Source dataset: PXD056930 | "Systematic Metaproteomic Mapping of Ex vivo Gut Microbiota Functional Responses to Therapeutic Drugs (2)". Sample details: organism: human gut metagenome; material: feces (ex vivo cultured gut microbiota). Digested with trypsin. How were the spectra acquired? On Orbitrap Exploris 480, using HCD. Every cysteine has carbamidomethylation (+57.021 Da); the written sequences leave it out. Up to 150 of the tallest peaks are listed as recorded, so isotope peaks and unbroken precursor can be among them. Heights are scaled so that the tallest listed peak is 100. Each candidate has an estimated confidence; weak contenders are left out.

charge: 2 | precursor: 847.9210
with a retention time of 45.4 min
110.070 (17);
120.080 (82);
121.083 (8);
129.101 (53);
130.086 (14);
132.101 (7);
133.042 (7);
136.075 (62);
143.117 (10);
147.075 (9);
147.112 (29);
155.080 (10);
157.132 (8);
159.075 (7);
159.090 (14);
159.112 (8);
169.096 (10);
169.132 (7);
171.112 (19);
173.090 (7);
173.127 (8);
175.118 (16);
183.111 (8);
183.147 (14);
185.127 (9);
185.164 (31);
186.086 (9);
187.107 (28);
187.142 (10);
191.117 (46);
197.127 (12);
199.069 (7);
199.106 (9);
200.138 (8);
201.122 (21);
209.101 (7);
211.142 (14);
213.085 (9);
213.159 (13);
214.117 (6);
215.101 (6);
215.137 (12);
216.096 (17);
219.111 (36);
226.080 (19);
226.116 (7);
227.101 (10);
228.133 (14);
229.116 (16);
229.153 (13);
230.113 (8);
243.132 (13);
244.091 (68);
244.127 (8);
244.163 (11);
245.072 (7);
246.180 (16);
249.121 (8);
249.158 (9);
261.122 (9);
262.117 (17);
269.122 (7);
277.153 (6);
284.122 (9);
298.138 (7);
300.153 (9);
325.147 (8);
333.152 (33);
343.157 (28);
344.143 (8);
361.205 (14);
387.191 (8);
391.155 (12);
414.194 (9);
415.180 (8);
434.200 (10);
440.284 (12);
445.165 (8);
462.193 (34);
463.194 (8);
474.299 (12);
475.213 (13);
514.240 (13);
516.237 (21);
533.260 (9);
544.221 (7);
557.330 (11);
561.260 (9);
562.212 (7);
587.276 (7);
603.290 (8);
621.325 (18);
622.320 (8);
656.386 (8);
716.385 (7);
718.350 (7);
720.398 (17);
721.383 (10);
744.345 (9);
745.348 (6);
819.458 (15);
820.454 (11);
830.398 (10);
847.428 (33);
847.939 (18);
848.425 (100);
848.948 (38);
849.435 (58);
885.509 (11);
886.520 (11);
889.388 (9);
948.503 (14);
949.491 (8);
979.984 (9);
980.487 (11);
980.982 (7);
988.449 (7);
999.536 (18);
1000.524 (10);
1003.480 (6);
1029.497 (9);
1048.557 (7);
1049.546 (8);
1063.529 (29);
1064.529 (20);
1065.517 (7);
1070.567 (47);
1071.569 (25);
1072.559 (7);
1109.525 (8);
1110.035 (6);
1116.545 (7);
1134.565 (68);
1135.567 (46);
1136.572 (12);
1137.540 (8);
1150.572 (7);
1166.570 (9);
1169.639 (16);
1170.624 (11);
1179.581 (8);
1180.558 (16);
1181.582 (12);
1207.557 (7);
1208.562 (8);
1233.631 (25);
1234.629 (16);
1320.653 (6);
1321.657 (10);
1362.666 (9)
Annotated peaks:
147.112,y1
246.180,y2
361.205,y3
621.325,y5
720.398,y6
819.458,y7
948.503,y8
1063.529,y9
1134.565,y10
1233.631,y11
1362.666,y12
219.111,b2
333.152,b3
462.193,b4
561.260,b5
129.101,y1-H2O
130.086,y1-NH3
229.153,y2-NH3
557.330,y5-CH4SO
999.536,y9-CH4SO
1070.567,y10-CH4SO
1116.545,y10-H2O
1169.639,y11-CH4SO
445.165,b4-NH3
191.117,a2
434.200,a4
300.153,internal-EVA
325.147,internal-NEV-H2O
343.157,internal-NEV
344.143,internal-DEV
414.194,internal-NEVA
415.180,internal-EVAD
120.080,imm F
121.083,imm F iso1
463.194,b4 iso1
1064.529,y9 iso1
1071.569,y10-CH4SO iso1
1135.567,y10 iso1
1136.572,y10 iso2
1234.629,y11 iso1
ID: AFNEVADEVVM(ox)LDVK
Est. probability: 99%
Mods: oxidation on M11 | Calculated mass: 1693.8233 Da | Precursor mass error: +2.5 ppm | Explained intensity: 39% | Bonds covered: 12 of 14 | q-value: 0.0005 | Neutral mass: 1693.827 Da | Peptide ends: one end was not made by the enzyme | Residues the ladder does not order: A1-F2, M11-L12